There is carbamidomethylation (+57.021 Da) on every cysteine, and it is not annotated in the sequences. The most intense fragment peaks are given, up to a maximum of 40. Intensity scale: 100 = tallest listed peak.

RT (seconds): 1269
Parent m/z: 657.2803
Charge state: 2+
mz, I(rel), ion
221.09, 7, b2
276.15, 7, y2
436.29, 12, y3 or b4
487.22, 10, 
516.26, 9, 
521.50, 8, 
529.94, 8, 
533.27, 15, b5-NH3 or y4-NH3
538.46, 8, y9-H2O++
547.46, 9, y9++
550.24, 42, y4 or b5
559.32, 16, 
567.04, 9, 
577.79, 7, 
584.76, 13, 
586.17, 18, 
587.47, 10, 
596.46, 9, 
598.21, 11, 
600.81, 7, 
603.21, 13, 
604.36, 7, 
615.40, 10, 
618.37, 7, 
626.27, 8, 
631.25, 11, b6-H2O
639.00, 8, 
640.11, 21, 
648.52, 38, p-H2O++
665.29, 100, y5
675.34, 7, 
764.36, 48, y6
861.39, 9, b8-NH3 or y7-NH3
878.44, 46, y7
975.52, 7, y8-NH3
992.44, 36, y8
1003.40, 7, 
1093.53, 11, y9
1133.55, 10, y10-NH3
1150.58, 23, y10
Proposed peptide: YGTNNVDNCTR
How sure: 99%
Close rivals: n/a
Mods: only the fixed ones
Mass error: -0.4 ppm
Bond coverage: 7 of 10
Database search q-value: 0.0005
Neutral mass: 1312.546 Da

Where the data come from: The study cultivates the Antarctic nanohaloarchaeon Candidatus Nanohaloarchaeum antarcticus and shows it depends on the haloarchaeal host Halorubrum lacusprofundi. Proteomics of an enrichment co-culture rich in the nanohaloarchaeon assessed its metabolic pathways and the very large SPEARE protein. Protein from one culture was separated by gel electrophoresis into molecular-weight slices, and each slice was analysed. Sample conditions: run type: fraction series; organism: Candidatus Nanohaloarchaeum antarcticus with Halorubrum lacusprofundi (enrichment co-culture); material: cells (whole cell protein extract); extract: SDS-PAGE gel slice, in-gel trypsin digest; fraction: gel slice 175-315 kDa. Digestion was done with trypsin. The experiment used Orbitrap Fusion Lumos as its mass spectrometer. Fragments were measured at unit resolution, so match them within 0.5 m/z.